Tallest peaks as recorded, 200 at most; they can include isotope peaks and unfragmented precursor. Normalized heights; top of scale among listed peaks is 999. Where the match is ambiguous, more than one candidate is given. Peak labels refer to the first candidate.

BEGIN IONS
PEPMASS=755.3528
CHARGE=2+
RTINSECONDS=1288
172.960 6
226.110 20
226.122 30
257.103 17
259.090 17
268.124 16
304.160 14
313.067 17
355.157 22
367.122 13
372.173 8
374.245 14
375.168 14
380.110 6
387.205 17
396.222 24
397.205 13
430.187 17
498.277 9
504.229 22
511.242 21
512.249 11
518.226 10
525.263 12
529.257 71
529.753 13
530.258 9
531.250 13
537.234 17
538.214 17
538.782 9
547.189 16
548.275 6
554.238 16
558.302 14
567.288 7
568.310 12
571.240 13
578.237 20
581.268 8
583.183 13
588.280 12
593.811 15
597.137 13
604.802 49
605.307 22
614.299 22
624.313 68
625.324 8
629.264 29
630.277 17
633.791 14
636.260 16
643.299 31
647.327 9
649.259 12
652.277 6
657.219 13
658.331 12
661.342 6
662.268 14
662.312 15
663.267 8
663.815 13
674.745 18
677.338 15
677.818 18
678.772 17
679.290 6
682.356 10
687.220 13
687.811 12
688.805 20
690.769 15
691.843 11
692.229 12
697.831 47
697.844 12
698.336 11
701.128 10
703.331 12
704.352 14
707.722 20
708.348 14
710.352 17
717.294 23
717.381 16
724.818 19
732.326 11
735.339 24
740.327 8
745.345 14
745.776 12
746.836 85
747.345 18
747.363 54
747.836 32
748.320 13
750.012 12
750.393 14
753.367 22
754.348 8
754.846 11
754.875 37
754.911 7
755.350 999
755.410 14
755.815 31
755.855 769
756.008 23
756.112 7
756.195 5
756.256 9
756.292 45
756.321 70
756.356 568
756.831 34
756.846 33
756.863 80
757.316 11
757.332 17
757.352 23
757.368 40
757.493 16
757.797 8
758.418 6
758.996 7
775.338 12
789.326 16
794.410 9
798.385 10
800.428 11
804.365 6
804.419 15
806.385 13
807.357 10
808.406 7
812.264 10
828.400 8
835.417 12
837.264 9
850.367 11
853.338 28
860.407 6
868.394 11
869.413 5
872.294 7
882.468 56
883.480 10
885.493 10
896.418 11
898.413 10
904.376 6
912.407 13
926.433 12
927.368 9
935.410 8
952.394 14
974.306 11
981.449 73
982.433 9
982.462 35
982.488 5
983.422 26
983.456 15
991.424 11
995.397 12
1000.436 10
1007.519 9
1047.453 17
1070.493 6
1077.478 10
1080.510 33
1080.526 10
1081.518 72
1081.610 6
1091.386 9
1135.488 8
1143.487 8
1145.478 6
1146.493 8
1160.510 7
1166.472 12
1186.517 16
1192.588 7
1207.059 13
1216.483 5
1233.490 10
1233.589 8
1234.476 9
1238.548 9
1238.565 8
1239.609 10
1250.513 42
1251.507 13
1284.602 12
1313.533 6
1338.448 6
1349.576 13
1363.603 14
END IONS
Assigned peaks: 567.288 y4+; 624.313 y5+; 753.367 y6+; 981.449 y8+; 1080.510 y9+; 604.802 y10++; 662.312 y11++; 697.844 y12++; 430.187 b4+; 529.257 b5+; 643.299 b6+; 1250.513 b11+; 1363.603 b12+; 735.339 y6-H2O+; 850.367 y7-NH3+; 511.242 b5-H2O+; 740.327 b7-NH3+; 1233.490 b11-NH3+; 746.836 precursor-NH3++; 755.350 precursor++; 512.249 b5-H2O+ isotope; 530.258 b5+ isotope; 605.307 y10++ isotope; 747.345 precursor-NH3++ isotope; 755.855 precursor++ isotope; 1251.507 b11+ isotope
Candidate: DADKVNNEGC(+57.02)FIK
Confidence in the match: 99%
Could also be: none
Modified residues: carbamidomethylation on C10
Chemical formula: C63H100N18O23S
Monoisotopic mass: 1508.6929 Da
Mass error: -1.3 ppm
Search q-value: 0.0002
Protein: Tetraspanin-6 (TSPAN6, O43657)
Protein positions: 188-200
Organism: Homo sapiens
Measured neutral mass: 1508.691 Da
Residues the ladder does not order: C10-F11

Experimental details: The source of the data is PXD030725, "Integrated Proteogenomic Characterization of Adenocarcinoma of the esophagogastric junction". This one is from Homo sapiens. Digestion was done with trypsin. Note that the instrument was autoflex.